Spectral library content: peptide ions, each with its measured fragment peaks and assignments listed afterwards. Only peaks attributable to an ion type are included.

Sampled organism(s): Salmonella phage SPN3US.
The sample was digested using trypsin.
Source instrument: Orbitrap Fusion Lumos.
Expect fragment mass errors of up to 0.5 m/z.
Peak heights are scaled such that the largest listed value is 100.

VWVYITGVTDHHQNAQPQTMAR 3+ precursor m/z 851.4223
110.2 15 H immonium
136.1 19 Y immonium
175.2 23 y1
258.1 55 a2
286.1 100 b2
359.2 10 y3-H2O
385.2 41 b3
641.4 10 y11 2+
703.3 38 y6
704.3 13 y6 13C
709.7 23 y12 2+
818.1 11 y14 2+
895.8 10 y16 2+
946.6 33 y17 2+
1003.1 19 y18 2+
1016.4 15 y9
1084.7 18 y19 2+
1144.5 15 y10
Estimated confidence: near certain

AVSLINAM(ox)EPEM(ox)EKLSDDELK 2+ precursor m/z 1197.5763
129.2 17 y1-H2O
143.2 18 a2
147.1 13 y1
171.2 29 b2
240.2 43 b3-H2O
258.2 71 b3
260.2 30 y2
343.2 15 a4
353.3 71 b4-H2O
354.2 24 b4-H2O 13C
371.3 46 b4
389.5 13 y3
456.4 15 a5
484.3 17 b5
504.5 27 y4
669.5 100 b7
670.5 19 b7 13C
706.4 38 y6
707.3 18 y6 13C
819.5 29 y7
947.5 16 y8
Estimated confidence: near certain

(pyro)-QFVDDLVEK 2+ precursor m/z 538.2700
120.2 36 F immonium
147.1 21 y1
231.2 40 a2
258.1 23 y2-H2O
276.2 32 y2
330.2 24 a3
358.2 14 b3
375.3 22 y3
409.2 10 y7 2+
473.2 7 b4
488.3 19 y4
588.2 16 b5
603.4 37 y5
718.3 100 y6
817.4 17 y7
Estimated confidence: near certain

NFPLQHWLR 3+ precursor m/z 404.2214
110.2 12 H immonium
120.2 32 F immonium
175.2 100 y1
234.2 17 a2
262.2 9 b2
288.2 11 y2
369.2 12 b6 2+
474.3 10 y3
611.3 13 y4
739.4 10 y5
Estimated confidence: near certain